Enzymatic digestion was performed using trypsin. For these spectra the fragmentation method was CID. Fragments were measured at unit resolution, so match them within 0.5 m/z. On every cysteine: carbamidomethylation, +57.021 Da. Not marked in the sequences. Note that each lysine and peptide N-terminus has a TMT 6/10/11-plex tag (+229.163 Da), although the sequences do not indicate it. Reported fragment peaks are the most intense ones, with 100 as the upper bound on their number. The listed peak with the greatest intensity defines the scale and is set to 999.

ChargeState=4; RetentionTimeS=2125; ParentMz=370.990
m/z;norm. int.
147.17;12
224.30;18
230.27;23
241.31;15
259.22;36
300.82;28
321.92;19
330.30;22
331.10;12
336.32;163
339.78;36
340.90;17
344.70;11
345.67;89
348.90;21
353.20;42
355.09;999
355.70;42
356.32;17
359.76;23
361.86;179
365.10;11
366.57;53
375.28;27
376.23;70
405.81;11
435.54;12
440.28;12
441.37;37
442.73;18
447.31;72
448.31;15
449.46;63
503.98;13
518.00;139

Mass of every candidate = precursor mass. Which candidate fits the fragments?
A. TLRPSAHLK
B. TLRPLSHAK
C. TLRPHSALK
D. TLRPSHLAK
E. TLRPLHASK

B

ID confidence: confident
Peaks accounted for: 336.32 [y4++], 518.00 [b7++], 345.67 [b7+++], 447.31 [y2], 376.23 [y1], 449.46 [b6++], 441.37 [y6++], 300.82 [b3++], 448.31 [y2 isotope]